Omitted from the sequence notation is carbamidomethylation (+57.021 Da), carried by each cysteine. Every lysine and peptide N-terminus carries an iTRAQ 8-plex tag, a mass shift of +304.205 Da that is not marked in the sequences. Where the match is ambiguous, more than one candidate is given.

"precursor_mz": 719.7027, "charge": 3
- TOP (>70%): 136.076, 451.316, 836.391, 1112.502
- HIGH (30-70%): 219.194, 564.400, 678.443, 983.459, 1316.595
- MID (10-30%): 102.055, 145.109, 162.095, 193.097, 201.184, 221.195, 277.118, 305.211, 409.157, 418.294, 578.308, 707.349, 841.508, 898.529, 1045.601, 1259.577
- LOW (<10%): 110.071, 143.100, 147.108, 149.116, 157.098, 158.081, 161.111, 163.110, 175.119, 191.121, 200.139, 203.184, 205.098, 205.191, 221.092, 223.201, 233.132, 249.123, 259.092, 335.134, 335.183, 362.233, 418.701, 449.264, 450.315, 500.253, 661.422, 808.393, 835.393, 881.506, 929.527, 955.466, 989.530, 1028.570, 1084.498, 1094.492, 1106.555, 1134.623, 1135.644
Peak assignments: 451.316 (y1 +K), 564.400 (y2 +L), 678.443 (y3 +N), 841.508 (y4 +Y), 898.529 (y5 +G), 1045.601 (y6 +F), 362.233 (b1 +G), 449.264 (b2 +S), 578.308 (b3 +E), 707.349 (b4 +E), 836.391 (b5 +E), 983.459 (b6 +F), 1112.502 (b7 +E), 1259.577 (b8 +F), 1316.595 (b9 +G), 661.422 (y3-NH3), 881.506 (y5-NH3), 1028.570 (y6-NH3), 1094.492 (b7-H2O), 808.393 (a5), 955.466 (a6), 193.097 (GY-CO internal), 205.098 (FG internal), 221.092 (GY internal), 249.123 (EF-CO internal), 259.092 (EE internal), 277.118 (EF internal), 335.134 (GYN internal), 102.055 (imm E), 136.076 (imm Y), 305.211 (whole tag)
Proposed peptide: GSEEEFEFGYNLK - 99%
Modified residues: only the fixed ones
Calculated monoisotopic mass: 2156.0887 Da
Bonds covered: 12 of 12
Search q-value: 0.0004

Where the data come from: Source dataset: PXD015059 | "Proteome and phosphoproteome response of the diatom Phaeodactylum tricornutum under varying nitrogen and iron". Species: Phaeodactylum tricornutum. Sample details: material: cells. The proteins had been digested by trypsin. What were the spectra measured on? LTQ Orbitrap Velos.